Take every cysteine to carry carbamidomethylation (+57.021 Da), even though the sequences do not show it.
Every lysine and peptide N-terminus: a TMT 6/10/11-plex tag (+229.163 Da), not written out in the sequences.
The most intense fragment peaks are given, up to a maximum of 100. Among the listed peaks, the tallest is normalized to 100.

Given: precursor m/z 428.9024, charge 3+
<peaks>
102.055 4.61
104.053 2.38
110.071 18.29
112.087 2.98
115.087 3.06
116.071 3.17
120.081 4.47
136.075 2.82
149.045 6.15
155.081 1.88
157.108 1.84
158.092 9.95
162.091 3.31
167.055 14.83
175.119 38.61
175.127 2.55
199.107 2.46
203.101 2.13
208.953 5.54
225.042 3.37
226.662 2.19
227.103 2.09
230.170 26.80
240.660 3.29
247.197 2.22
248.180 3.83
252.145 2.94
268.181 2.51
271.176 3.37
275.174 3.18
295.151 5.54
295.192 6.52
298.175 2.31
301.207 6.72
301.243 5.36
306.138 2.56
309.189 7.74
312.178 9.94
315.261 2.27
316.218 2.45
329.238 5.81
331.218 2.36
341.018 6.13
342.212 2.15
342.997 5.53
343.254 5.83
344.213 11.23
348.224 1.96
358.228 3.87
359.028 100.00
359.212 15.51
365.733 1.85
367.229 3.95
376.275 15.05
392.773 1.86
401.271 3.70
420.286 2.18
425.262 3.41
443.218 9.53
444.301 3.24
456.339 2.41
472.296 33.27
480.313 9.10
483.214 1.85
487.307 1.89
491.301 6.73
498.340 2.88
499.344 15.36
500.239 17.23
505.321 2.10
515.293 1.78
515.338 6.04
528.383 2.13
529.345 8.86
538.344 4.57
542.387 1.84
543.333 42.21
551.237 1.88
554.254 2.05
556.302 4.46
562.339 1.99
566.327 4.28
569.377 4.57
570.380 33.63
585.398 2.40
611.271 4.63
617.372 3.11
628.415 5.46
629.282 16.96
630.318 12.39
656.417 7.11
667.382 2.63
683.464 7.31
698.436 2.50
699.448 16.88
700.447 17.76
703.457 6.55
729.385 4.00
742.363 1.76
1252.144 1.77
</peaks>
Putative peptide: ELAIEGMHR
Conf.: 99%
Monoisotopic mass: 1283.6859 Da
Precursor mass error: -0.4 ppm
Matched intensity: 37%
Cleavages seen: 8 of 8
Protein match: leucine--tRNA ligase (LARS1, A0ABI7Y1U2)
Organism: Felis catus
Observed mass: 1283.685 Da
Fragment matches:
y1	175.119
y2	312.178
y3	443.218
y4	500.239
y5	629.282
y6	742.363
b1	359.212
b2	472.296
b3	543.333
b4	656.417
y1-H2O	157.108
y1-NH3	158.092
y2-NH3	295.151
y4-NH3	483.214
y5-H2O	611.271
y5-H2O++	306.138
a1	331.218
a2	444.301
a3	515.338
E immonium	102.055
M immonium	104.053
H immonium	110.071
R-NH3 immonium	112.087
whole tag	230.170

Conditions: Material from Felis catus was analysed. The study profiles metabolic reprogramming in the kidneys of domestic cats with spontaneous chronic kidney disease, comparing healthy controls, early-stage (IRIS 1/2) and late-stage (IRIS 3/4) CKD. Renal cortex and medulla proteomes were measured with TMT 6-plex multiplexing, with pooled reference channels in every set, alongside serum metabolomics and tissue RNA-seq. The sample: material: kidney cortex. The proteins were cleaved with trypsin. For these measurements the instrument was Orbitrap Fusion Lumos.